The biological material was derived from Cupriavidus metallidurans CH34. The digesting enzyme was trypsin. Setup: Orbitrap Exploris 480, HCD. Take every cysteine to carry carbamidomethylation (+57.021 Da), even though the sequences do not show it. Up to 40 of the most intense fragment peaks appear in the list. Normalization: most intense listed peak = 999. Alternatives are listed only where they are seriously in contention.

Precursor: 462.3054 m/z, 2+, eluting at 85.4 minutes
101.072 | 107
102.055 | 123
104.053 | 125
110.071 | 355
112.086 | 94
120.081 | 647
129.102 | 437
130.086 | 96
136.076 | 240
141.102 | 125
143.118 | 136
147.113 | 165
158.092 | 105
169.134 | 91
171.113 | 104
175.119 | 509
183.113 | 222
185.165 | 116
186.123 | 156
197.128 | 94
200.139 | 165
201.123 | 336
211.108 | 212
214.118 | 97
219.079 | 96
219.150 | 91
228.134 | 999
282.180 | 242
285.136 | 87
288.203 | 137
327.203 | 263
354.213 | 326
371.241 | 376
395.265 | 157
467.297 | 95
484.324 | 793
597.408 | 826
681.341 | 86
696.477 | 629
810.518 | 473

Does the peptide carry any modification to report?
No modifications to list.

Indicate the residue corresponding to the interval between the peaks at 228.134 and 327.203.
The gap equals 99.069 and corresponds to valine (V), which has a residue mass of 99.068.

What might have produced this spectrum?
1. INVILPVR: 99%

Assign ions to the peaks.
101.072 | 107 none
102.055 | 123 none
104.053 | 125 none
110.071 | 355 none
112.086 | 94 imm(R-NH3)
120.081 | 647 none
129.102 | 437 none
130.086 | 96 none
136.076 | 240 none
141.102 | 125 none
143.118 | 136 none
147.113 | 165 none
158.092 | 105 y1-NH3
169.134 | 91 int PV-CO
171.113 | 104 none
175.119 | 509 y1
183.113 | 222 none
185.165 | 116 none
186.123 | 156 int NV-CO
197.128 | 94 int PV
200.139 | 165 a2
201.123 | 336 none
211.108 | 212 b2-NH3
214.118 | 97 int NV
219.079 | 96 none
219.150 | 91 none
228.134 | 999 b2
282.180 | 242 none
285.136 | 87 none
288.203 | 137 none
327.203 | 263 b3
354.213 | 326 y3-NH3
371.241 | 376 y3
395.265 | 157 none
467.297 | 95 y4-NH3
484.324 | 793 y4
597.408 | 826 y5
681.341 | 86 none
696.477 | 629 y6
810.518 | 473 y7